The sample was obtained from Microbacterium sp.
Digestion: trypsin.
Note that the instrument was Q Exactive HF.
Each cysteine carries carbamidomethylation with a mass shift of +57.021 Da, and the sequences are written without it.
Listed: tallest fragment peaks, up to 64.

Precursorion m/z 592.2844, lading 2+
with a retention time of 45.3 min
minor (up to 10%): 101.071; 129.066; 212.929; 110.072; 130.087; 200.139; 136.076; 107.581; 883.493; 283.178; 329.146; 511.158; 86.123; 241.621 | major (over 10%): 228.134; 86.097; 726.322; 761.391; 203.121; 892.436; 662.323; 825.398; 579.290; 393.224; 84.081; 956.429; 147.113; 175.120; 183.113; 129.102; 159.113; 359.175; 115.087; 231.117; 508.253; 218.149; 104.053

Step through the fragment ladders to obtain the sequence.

Precursor at m/z 592.2844 and 2+, hence neutral mass 1182.554 Da.

y-ion ladder, read starting at the C-terminus, from H2O plus a proton (19.018):
y1 175.120: +156.102 = R
y3 393.224: +218.104 = a gap (could be A + F, in either order)
y4 508.253: +115.029 = D
y5 579.290: +71.037 = A
y6 726.322: +147.032 = M(+15.99)
y7 825.398: +99.076 = V
y8 956.429: +131.031 = M
From the final y ion to the whole peptide (MH+): 227.13 = a gap (could be A + R, or L/I + N, or Q + V, in either order)

b series, reading in from the N-terminus, initial value a proton (1.007):
b(n) 129.066: +128.059 = a gap (could be Q, or A + G, in either order)
b(n) 228.134: +99.068 = V
b(n) 359.175: +131.041 = M

Putting the steps together: (128.059 Da)VMVM(ox)AD(218.104 Da)R. This is not a full sequence.

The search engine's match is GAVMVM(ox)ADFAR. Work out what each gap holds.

128.059 = GA (calculated 128.059)
218.104 = FA (calculated 218.106)
The whole peptide comes to 1182.553 Da, against 1182.554 measured.

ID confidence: 99%
Fragment ions: a2 = 101.071, imm(M) = 104.053, b2 = 129.066, y1 = 175.120, a3 = 200.139, internal-VM-CO = 203.121, b3 = 228.134, internal-VM = 231.117, b4 = 359.175, y3 = 393.224, y4 = 508.253, y5 = 579.290, y6-CH4SO = 662.323, y6 = 726.322, y7-CH4SO = 761.391, y7 = 825.398, y8-CH4SO = 892.436, y8 = 956.429